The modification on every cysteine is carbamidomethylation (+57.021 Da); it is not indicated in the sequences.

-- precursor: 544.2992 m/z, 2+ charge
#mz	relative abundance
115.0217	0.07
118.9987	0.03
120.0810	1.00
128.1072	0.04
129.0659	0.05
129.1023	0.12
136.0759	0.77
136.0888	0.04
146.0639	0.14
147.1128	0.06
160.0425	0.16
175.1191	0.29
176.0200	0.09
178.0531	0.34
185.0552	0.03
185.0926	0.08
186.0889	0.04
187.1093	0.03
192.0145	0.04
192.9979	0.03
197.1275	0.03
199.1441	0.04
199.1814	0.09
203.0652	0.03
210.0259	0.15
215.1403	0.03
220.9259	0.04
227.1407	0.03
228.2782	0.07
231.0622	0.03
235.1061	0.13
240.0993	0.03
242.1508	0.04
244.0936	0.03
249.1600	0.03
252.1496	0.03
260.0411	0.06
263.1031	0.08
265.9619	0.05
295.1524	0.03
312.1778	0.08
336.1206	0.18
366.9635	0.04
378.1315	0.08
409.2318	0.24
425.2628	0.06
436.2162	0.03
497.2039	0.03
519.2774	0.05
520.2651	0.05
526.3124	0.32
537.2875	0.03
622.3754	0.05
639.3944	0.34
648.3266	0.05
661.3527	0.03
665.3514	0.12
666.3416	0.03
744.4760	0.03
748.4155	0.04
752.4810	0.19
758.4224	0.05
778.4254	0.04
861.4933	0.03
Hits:
1. DGYLLTLHR (secure, 99%)
PTMs: none | Elemental formula: C49H78N14O14 | Intensity explained: 35% | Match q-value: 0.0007 | Stretches of unproven order: D1-Y3
Labelled peaks: 136.0759 Imm-Y, 175.1191 y1, 295.1524 y2-NH3, 312.1778 y2, 336.1206 b3, 425.2628 y3, 526.3124 y4, 622.3754 y5-NH3, 639.3944 y5, 752.4810 y6

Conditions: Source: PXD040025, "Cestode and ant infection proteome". The specimen is from Temnothorax nylanderi. The sample was digested using trypsin. Data were collected with HCD fragmentation on Q Exactive HF.